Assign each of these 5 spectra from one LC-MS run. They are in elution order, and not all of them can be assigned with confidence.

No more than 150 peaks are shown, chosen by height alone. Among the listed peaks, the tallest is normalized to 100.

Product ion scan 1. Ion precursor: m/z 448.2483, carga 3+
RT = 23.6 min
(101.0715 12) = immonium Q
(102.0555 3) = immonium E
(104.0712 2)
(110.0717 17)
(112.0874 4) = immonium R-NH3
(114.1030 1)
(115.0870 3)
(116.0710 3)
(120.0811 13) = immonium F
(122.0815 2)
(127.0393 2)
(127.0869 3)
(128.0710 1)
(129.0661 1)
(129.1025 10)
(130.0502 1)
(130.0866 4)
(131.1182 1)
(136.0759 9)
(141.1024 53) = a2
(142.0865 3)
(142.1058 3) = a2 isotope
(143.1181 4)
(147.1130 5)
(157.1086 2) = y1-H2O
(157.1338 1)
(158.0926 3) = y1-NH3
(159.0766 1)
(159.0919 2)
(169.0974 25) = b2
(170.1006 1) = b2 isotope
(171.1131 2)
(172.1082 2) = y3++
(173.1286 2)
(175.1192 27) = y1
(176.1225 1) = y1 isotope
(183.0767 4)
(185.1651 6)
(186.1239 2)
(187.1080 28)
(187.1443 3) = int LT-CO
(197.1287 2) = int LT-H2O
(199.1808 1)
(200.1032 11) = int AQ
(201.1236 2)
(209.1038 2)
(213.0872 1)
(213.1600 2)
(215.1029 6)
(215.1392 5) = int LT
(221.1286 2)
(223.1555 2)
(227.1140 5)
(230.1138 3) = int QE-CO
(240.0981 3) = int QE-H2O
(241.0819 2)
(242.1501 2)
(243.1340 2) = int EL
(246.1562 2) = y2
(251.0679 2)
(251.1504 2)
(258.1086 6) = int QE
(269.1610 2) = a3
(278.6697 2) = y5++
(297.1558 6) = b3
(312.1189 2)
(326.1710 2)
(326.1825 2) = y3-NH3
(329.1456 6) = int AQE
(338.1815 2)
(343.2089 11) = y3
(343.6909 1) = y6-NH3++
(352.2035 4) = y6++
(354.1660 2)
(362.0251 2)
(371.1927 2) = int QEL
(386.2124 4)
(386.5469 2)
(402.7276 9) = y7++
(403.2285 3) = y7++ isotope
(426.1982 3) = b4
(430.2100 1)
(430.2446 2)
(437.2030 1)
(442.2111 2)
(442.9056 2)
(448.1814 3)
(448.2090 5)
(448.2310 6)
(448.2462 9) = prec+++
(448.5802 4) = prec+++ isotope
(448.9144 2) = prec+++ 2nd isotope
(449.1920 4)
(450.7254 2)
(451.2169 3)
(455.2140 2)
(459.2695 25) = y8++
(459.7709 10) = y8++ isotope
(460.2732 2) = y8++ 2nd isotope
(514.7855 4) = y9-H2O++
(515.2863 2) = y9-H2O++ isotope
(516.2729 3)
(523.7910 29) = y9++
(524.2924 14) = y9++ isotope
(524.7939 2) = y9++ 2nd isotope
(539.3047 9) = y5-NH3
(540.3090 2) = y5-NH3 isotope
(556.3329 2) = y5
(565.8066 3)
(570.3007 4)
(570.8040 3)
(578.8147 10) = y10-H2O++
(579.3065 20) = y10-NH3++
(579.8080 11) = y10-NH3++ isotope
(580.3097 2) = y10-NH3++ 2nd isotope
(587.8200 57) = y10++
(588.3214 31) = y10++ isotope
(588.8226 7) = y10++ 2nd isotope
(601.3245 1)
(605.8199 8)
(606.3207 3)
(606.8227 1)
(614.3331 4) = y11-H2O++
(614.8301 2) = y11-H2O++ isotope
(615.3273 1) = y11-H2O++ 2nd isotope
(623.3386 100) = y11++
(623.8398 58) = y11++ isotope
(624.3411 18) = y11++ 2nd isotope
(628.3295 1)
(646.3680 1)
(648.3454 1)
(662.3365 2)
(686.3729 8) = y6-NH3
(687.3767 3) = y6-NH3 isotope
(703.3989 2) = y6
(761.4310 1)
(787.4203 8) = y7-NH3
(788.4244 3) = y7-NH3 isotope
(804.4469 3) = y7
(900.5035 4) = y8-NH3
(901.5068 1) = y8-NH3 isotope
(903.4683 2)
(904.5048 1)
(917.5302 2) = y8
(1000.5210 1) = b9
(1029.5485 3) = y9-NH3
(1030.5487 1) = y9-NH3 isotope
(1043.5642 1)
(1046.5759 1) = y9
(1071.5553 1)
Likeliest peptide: PAQELTFGRPAR (confidence 0.99)
Error: +5.8 ppm
Share of listed intensity explained: 75%
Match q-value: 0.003
Termini: one end was not made by the enzyme

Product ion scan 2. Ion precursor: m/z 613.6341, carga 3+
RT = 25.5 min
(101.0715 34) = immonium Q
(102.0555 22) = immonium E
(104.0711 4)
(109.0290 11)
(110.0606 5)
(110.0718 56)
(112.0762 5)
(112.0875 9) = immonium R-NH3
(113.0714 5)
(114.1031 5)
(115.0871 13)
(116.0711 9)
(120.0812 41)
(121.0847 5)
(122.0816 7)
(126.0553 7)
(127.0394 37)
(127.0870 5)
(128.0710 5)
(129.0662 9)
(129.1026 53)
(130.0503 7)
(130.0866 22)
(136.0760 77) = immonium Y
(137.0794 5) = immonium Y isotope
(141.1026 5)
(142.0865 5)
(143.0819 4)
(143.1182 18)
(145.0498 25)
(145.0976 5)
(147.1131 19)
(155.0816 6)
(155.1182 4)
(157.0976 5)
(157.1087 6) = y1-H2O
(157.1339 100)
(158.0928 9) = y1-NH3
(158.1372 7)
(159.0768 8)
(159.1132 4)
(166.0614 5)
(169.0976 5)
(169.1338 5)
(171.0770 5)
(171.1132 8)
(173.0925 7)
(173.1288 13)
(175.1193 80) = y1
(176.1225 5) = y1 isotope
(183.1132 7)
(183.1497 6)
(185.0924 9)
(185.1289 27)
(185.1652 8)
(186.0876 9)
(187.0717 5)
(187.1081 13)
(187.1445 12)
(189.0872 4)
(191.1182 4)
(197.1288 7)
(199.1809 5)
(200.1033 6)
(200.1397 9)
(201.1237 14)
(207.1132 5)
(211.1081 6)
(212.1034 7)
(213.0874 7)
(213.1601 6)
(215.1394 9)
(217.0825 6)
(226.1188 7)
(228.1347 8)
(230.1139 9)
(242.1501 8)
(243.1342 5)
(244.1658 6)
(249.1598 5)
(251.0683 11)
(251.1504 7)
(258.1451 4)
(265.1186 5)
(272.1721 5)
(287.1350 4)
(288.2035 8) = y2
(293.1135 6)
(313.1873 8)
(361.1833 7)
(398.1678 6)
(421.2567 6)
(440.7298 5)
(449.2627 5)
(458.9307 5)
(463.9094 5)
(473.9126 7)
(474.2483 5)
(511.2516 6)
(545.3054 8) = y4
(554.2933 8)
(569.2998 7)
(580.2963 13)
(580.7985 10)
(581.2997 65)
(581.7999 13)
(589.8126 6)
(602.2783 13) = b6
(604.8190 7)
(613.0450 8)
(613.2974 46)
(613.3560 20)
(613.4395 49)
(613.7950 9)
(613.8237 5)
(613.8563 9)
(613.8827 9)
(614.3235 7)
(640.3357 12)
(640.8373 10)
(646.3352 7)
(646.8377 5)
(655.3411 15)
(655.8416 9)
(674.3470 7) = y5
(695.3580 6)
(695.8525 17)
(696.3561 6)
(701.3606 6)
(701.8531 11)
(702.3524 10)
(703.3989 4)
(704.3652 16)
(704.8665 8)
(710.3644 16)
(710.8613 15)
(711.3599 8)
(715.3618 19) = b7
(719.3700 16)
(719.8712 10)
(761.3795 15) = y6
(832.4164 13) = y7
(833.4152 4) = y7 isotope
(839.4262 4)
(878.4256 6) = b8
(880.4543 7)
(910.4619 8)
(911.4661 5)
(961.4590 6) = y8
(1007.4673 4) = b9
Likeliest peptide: SK(+14.02)GEGEIYEASEEQIR (confidence 0.70) / SKGEGE(+14.02)IYEASEEQIR (confidence 0.10) / SKGE(+14.02)GEIYEASEEQIR (confidence 0.05)
Positional isomers that this scan does not fully resolve.

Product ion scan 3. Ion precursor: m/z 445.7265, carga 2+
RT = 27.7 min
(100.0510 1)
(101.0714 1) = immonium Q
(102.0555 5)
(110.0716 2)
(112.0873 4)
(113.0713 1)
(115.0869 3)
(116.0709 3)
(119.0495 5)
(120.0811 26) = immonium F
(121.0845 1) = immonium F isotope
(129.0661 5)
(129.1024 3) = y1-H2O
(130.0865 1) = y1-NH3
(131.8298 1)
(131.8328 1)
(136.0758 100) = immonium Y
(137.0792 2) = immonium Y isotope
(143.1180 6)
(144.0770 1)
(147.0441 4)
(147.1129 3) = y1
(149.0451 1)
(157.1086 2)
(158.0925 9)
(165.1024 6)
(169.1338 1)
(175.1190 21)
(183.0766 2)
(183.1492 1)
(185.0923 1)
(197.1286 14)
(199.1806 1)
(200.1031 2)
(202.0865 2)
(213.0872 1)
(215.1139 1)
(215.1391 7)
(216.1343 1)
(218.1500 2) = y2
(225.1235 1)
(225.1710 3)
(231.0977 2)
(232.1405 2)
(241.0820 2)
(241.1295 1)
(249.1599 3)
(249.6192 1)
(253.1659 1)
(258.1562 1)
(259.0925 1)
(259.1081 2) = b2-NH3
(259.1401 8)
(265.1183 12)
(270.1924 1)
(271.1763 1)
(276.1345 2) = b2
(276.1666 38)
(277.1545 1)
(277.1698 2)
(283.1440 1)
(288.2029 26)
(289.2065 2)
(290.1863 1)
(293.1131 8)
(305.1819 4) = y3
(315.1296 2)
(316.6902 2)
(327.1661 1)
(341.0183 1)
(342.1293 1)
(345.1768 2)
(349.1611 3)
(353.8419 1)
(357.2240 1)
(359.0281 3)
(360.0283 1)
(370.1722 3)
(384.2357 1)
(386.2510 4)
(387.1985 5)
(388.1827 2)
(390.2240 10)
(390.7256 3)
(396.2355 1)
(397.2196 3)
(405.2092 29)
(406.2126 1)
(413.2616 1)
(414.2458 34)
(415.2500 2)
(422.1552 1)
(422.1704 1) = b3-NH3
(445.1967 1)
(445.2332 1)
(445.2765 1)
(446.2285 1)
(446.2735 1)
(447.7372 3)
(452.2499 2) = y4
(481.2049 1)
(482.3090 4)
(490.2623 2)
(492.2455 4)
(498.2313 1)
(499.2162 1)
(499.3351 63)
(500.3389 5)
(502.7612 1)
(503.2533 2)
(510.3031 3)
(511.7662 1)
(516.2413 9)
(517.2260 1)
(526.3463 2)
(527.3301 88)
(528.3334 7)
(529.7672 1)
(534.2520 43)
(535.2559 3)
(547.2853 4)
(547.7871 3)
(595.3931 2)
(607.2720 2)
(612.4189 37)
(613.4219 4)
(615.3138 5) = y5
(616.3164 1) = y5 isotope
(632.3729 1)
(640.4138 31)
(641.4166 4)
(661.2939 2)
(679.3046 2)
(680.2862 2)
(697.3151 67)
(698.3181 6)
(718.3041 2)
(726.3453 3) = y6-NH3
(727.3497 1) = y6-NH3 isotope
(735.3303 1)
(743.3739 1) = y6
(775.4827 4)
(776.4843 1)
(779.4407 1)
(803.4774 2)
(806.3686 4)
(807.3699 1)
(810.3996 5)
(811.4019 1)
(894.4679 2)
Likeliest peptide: FQYFSAK (confidence 0.70)

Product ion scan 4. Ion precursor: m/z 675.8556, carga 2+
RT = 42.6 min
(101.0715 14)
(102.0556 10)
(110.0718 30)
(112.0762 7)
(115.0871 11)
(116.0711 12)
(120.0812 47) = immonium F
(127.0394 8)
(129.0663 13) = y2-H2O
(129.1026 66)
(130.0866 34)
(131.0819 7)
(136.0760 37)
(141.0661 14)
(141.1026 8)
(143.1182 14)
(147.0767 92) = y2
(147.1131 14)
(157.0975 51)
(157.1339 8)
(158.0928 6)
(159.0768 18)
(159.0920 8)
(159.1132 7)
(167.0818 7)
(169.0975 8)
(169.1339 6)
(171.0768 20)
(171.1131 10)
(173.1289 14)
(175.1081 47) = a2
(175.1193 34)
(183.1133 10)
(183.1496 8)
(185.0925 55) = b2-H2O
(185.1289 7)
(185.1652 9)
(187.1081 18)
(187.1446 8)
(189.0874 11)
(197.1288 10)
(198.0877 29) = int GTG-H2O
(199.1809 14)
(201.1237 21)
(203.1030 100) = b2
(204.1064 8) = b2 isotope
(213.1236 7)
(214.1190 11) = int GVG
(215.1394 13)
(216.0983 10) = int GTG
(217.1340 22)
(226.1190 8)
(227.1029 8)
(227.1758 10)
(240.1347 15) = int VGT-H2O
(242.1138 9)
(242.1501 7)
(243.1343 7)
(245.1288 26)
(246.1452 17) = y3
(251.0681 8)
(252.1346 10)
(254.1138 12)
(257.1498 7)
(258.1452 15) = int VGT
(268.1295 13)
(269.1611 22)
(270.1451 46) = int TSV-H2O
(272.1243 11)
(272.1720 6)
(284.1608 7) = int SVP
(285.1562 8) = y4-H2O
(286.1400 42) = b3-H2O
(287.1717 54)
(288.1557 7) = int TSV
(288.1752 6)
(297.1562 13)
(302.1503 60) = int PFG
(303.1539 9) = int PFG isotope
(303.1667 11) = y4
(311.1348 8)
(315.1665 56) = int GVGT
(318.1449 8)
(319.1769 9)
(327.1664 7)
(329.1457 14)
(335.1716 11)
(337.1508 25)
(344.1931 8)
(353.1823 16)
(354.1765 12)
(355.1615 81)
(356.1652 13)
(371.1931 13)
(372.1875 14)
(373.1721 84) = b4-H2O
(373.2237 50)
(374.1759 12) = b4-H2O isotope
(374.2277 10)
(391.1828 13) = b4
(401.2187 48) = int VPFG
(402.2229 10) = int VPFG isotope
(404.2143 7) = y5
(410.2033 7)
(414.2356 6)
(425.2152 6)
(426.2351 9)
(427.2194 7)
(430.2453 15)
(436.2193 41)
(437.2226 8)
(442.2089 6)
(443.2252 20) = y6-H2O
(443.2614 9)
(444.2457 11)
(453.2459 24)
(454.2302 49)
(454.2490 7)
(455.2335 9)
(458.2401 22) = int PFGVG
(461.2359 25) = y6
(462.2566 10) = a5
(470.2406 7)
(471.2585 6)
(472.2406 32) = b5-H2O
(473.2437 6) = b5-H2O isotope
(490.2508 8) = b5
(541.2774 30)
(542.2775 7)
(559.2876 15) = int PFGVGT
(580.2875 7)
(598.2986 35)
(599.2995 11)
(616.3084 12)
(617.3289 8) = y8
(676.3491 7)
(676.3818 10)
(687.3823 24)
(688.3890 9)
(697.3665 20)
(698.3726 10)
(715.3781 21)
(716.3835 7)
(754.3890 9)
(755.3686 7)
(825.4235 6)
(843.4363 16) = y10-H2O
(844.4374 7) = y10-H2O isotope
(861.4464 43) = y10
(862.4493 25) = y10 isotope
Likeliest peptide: TTTSVPFGVGTGVGA (confidence 0.99)
Error: +10.3 ppm
Share of listed intensity explained: 40%
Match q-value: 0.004
Termini: one end was not made by the enzyme

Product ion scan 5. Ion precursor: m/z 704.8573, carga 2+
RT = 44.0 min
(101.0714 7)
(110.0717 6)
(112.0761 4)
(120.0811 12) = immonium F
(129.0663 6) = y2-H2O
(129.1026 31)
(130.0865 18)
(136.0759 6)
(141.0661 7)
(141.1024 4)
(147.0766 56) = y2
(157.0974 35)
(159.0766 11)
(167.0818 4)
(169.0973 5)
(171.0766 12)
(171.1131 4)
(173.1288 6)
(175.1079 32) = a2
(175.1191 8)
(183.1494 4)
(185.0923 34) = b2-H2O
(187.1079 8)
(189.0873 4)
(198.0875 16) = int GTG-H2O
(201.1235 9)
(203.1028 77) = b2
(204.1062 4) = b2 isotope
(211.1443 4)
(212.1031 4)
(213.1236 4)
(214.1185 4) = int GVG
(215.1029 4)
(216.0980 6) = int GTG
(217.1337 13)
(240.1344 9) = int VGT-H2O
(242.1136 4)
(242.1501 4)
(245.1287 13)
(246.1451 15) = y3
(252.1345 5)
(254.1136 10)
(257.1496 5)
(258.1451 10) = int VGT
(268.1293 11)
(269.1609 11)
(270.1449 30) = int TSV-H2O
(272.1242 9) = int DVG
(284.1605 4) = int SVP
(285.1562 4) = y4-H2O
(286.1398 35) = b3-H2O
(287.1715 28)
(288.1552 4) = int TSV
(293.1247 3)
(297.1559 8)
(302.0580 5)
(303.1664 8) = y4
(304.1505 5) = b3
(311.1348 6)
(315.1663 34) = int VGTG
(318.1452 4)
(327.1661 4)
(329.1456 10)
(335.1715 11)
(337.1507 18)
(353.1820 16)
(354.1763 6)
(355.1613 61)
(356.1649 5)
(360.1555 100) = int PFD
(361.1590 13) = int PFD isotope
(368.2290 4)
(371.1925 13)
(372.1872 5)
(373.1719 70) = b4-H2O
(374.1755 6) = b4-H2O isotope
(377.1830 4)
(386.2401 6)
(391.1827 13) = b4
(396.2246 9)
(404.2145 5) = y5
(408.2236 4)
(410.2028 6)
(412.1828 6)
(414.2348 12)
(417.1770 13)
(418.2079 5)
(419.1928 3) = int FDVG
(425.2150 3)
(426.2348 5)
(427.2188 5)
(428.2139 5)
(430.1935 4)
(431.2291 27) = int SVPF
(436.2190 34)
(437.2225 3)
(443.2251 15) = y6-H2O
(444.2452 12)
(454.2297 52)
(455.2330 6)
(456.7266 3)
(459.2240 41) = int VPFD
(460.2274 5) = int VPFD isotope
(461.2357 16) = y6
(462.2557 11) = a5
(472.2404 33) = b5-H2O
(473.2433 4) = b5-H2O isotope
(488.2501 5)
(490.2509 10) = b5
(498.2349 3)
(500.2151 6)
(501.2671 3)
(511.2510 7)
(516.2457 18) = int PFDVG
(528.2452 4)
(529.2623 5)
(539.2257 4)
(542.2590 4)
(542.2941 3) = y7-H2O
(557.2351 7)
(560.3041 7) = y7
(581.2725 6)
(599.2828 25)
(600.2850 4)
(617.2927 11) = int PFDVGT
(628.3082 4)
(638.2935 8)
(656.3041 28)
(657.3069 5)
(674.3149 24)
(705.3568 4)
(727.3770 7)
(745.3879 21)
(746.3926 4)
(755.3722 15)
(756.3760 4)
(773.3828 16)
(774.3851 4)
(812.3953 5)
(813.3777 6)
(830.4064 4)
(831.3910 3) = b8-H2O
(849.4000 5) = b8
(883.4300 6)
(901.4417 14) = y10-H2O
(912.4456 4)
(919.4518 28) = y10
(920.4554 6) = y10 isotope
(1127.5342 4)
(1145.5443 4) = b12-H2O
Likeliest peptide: TTTSVPFDVGTGVGA (confidence 0.99)
Error: +8.4 ppm
Share of listed intensity explained: 48%
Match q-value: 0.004
Termini: one end was not made by the enzyme

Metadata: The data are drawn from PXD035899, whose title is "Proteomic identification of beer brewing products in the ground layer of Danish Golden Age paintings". Experimental condition: material: painting ground layer (canvas). Cleavage enzyme: trypsin. Which instrument and fragmentation? Q Exactive HF and HCD.